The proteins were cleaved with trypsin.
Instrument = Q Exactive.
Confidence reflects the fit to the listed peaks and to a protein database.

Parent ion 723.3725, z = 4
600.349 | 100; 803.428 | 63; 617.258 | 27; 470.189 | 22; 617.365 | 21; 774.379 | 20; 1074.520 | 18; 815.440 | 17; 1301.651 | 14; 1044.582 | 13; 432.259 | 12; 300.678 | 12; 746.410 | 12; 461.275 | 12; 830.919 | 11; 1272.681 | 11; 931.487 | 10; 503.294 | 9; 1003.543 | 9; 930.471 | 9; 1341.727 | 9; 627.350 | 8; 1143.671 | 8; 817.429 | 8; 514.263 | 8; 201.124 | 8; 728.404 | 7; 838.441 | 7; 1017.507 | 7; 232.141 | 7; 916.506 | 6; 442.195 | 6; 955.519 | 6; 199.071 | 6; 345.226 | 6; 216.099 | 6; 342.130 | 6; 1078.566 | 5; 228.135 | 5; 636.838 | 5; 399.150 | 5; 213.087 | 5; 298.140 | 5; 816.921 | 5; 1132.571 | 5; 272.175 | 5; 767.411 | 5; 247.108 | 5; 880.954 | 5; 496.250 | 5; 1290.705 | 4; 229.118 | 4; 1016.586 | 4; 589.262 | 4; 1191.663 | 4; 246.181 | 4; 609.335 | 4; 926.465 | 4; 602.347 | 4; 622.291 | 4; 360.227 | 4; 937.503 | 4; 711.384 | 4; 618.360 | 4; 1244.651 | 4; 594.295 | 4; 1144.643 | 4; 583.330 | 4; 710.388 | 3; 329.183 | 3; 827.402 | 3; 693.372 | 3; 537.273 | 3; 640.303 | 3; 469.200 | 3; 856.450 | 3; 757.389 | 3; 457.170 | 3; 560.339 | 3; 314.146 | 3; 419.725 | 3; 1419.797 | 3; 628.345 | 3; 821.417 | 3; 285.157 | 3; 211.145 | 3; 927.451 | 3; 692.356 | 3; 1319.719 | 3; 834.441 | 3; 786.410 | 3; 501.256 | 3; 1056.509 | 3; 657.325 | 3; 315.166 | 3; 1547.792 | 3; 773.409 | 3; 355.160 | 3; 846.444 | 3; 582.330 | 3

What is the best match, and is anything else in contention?
TVQNAIGTAVYTAWLGGLGSDSQPASLGR, 0.99

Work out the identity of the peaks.
y6: 600.349
y11: 1074.520
y8: 815.440
y14: 1301.651
y4: 432.259
y6^2: 300.678
y5: 503.294
y9: 930.471
b6: 627.350
b5: 514.263
b2: 201.124
y7: 728.404
b9-H2O: 838.441
y10: 1017.507
y2: 232.141
b10: 955.519
y3: 345.226
int. SQ: 216.099
int. VQ: 228.135
y23^2: 1132.571
b8-H2O: 767.411
b5-H2O: 496.250
b6-H2O: 609.335
b10-H2O: 937.503
y7-NH3: 711.384
b3: 329.183
b9: 856.450
int. QNA: 314.146
int. GGLG: 285.157
y11-H2O: 1056.509
int. GLGS: 315.166

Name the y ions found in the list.
y2, y3, y4, y5, y6, y7, y8, y9, y10, y11, y14 and y23.